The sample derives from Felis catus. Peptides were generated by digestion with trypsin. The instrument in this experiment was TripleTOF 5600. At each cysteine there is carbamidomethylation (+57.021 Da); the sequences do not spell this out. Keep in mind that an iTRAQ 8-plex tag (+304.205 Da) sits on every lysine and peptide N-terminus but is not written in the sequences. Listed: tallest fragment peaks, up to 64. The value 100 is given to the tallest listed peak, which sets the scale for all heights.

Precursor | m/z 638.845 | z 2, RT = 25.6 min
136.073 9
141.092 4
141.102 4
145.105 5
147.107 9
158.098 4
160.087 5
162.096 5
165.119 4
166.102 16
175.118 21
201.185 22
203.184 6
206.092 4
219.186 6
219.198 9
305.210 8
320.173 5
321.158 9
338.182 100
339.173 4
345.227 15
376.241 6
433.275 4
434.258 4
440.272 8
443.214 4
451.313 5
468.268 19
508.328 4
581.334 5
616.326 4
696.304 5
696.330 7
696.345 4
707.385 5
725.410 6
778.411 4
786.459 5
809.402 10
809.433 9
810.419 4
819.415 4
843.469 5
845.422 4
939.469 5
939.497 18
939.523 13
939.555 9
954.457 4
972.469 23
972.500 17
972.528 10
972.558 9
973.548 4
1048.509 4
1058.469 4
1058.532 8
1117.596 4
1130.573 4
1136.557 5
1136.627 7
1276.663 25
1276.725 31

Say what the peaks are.
* 175.118 = y1 +R
* 338.182 = y2 +Y
* 696.330 = y6
* 809.402 = y7 +L
* 468.268 = b1 +Y
* 725.410 = b4 +LGS
* 939.497 = b6 +VD
* 321.158 = y2-17
* 440.272 = a1
* 305.210 = cleaved tag

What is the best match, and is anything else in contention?
YLGSVDYR
Estimated probability: 0.99
Next best: nothing close

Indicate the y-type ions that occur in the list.
y1, y2, y6 and y7.

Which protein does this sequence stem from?
Phosphofurin acidic cluster sorting protein 2 (PACS2, A0ABI7X313), residues 597 to 604.

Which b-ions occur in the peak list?
b1, b4 and b6.